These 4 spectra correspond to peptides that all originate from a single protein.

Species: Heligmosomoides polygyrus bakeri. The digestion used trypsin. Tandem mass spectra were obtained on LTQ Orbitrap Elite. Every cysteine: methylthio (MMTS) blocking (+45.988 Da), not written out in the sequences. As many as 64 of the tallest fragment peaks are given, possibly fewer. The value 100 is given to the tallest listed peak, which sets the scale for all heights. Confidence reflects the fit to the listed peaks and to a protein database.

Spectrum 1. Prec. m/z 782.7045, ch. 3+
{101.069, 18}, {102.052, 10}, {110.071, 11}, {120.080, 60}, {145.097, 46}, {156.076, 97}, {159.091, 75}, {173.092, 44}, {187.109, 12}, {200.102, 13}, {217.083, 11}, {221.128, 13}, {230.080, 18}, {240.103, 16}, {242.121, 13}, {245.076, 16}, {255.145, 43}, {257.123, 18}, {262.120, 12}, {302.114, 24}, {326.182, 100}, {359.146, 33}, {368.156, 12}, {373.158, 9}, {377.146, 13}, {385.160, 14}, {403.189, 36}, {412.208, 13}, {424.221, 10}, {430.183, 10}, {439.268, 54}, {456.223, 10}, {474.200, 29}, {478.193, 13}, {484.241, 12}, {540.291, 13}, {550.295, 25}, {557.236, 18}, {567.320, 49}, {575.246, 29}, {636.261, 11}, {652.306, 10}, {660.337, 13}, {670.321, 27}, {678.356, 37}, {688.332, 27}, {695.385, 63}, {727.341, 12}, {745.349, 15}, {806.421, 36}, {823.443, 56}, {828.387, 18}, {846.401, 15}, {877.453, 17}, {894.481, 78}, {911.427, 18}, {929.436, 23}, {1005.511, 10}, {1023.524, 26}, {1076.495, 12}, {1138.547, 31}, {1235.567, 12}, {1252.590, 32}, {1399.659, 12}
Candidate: TAWDTLGTTFNDEAQQQLAVH (prob. 99%)
Labelled peaks:
  156.076 y1 +H
  255.145 y2 +V
  326.182 y3 +A
  439.268 y4 +L
  567.320 y5 +Q
  695.385 y6 +Q
  823.443 y7 +Q
  894.481 y8 +A
  1023.524 y9 +E
  1138.547 y10 +D
  1252.590 y11 +N
  1399.659 y12 +F
  173.092 b2 +TA
  474.200 b4 +WD
  575.246 b5 +T
  688.332 b6 +L
  745.349 b7 +G
  846.401 b8 +T
  550.295 y5-NH3
  678.356 y6-NH3
  806.421 y7-NH3
  877.453 y8-NH3
  1005.511 y9-H2O
  1235.567 y11-NH3
  557.236 b5-H2O
  670.321 b6-H2O
  727.341 b7-H2O
  828.387 b8-H2O
  929.436 b9-H2O
  1076.495 b10-H2O
  145.097 a2
  660.337 a6
  200.102 internal AQ
  217.083 internal DT
  245.076 internal DE
  257.123 internal QQ
  262.120 internal FN
  302.114 internal WD
  377.146 internal FND
  456.223 internal AQQQ
  478.193 internal TFND
  101.069 imm Q
  110.071 imm H
  120.080 imm F
  159.091 imm W

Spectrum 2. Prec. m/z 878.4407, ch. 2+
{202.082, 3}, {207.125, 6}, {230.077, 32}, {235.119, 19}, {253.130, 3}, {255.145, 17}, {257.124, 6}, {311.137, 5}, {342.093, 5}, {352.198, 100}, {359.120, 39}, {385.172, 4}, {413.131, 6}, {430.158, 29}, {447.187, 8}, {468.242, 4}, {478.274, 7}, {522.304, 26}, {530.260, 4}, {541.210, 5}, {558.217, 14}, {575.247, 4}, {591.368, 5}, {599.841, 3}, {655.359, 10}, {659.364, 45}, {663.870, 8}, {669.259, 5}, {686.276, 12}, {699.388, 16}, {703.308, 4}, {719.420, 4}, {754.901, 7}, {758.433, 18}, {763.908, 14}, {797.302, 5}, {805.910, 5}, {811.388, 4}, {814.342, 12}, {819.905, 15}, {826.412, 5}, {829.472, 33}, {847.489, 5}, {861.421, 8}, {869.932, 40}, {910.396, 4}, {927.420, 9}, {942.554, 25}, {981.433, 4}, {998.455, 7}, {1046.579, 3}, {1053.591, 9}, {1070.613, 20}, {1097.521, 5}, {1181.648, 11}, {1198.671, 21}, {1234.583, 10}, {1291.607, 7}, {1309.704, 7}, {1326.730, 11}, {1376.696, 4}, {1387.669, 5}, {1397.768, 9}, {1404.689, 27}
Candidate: NDEAQQQLAVHGLPHV (prob. 99%)
Labelled peaks:
  255.145 y2 +HV
  352.198 y3 +P
  522.304 y5 +GL
  659.364 y6 +H
  758.433 y7 +V
  829.472 y8 +A
  942.554 y9 +L
  1070.613 y10 +Q
  1198.671 y11 +Q
  599.841 y11++
  1326.730 y12 +Q
  663.870 y12++
  1397.768 y13 +A
  699.388 y13++
  763.908 y14++ +E
  230.077 b2 +ND
  359.120 b3 +E
  430.158 b4 +A
  558.217 b5 +Q
  686.276 b6 +Q
  927.420 b8 +QL
  998.455 b9 +A
  1097.521 b10 +V
  1234.583 b11 +H
  1291.607 b12 +G
  1404.689 b13 +L
  819.905 b15++ +PH
  1053.591 y10-NH3
  1181.648 y11-NH3
  1309.704 y12-NH3
  655.359 y12-NH3++
  754.901 y14-H2O++
  342.093 b3-NH3
  413.131 b4-NH3
  797.302 b7-NH3
  910.396 b8-NH3
  981.433 b9-NH3
  1387.669 b13-NH3
  811.388 b15-NH3++
  202.082 a2
  1376.696 a13
  869.932 p-NH3++
  207.125 internal PH-CO
  235.119 internal PH
  257.124 internal QQ

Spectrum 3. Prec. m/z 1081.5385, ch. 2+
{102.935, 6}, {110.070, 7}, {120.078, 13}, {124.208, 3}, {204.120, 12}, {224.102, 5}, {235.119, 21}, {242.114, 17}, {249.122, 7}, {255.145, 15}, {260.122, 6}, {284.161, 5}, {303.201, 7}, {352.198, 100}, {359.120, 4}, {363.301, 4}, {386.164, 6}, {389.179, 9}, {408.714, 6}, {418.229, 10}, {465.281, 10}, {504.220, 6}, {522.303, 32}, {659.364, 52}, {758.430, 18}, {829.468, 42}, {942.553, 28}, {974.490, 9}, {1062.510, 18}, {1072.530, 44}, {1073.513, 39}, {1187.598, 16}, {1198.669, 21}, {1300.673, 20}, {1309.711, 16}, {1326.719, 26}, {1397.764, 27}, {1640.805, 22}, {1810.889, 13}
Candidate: GTTFNDEAQQQLAVHGLPHV (prob. 99%)
Labelled peaks:
  255.145 y2 +HV
  352.198 y3 +P
  465.281 y4 +L
  522.303 y5 +G
  659.364 y6 +H
  758.430 y7 +V
  829.468 y8 +A
  942.553 y9 +L
  1198.669 y11 +QQ
  1326.719 y12 +Q
  1397.764 y13 +A
  260.122 b3 +GTT
  1309.711 y12-NH3
  242.114 b3-H2O
  389.179 b4-H2O
  1072.530 p-H2O++
  235.119 internal PH
  249.122 internal TF
  359.120 internal NDE
  110.070 imm H
  120.078 imm F

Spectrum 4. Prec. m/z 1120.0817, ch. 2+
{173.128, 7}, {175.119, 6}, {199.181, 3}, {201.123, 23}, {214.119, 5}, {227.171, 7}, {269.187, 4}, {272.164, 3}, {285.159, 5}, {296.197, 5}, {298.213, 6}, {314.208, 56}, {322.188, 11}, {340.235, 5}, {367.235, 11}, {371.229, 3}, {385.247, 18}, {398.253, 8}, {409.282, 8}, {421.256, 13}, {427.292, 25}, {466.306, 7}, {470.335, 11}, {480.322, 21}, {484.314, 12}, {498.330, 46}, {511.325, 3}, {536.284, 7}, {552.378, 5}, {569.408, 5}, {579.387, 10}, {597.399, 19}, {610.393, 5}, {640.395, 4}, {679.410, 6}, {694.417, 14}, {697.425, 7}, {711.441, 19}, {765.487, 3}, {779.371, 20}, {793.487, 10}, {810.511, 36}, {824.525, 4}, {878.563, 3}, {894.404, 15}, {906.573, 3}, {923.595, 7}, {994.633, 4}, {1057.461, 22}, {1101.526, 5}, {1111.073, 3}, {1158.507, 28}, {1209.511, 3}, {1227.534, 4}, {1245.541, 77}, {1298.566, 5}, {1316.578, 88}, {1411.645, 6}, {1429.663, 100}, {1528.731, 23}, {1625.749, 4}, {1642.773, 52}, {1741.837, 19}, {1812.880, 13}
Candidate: SLLLAVNVLASTYDNEDVFR (prob. 99%)
Labelled peaks:
  175.119 y1 +R
  322.188 y2 +F
  421.256 y3 +V
  536.284 y4 +D
  779.371 y6 +NE
  894.404 y7 +D
  1057.461 y8 +Y
  1158.507 y9 +T
  1245.541 y10 +S
  1316.578 y11 +A
  1429.663 y12 +L
  1528.731 y13 +V
  1642.773 y14 +N
  1741.837 y15 +V
  1812.880 y16 +A
  201.123 b2 +SL
  314.208 b3 +L
  427.292 b4 +L
  498.330 b5 +A
  597.399 b6 +V
  711.441 b7 +N
  810.511 b8 +V
  923.595 b9 +L
  994.633 b10 +A
  1227.534 y10-H2O
  1298.566 y11-H2O
  1411.645 y12-H2O
  1625.749 y14-NH3
  296.197 b3-H2O
  409.282 b4-H2O
  480.322 b5-H2O
  579.387 b6-H2O
  694.417 b7-NH3
  793.487 b8-NH3
  906.573 b9-NH3
  173.128 a2
  470.335 a5
  1111.073 p-H2O++
  214.119 internal VN
  272.164 internal LAS
  298.213 internal LLA
  371.229 internal VLAS

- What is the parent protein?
  GLOBIN domain-containing protein (HPBE_LOCUS7986, A0A183FL83).

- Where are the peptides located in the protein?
  SLLLAVNVLASTYDNEDVFR (60-79), TAWDTLGTTFNDEAQQQLAVH (123-143), GTTFNDEAQQQLAVHGLPHV (129-148), NDEAQQQLAVHGLPHV (133-148).

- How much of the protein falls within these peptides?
  covered=46; length=148 residues; coverage=31%